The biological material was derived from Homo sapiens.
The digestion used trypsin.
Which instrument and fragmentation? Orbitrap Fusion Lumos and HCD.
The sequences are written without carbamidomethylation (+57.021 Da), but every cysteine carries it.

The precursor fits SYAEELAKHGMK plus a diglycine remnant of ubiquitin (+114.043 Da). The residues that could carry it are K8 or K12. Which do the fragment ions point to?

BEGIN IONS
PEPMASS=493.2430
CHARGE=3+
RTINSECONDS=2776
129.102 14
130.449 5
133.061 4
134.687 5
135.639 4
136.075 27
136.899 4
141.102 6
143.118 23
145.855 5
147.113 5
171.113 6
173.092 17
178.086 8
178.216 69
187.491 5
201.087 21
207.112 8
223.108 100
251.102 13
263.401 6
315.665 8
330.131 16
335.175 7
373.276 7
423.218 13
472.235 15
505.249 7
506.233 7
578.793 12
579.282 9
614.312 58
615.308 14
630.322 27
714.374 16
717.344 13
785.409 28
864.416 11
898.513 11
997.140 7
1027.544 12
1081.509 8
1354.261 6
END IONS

It sits on K8: SYAEELAK(+114.04)HGMK. K8, not K12, is consistent with y1 at 147.113, y3 at 335.175 and y4 at 472.235.

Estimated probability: 99%
Fragment matches:
147.113,y1
335.175,y3
472.235,y4
714.374,y5
785.409,y6
1027.544,y8
578.793,y9++
614.312,y10++
251.102,b2
129.102,y1-H2O
223.108,a2
173.092,internal AE-CO
201.087,internal AE
330.131,internal AEE
136.075,immonium Y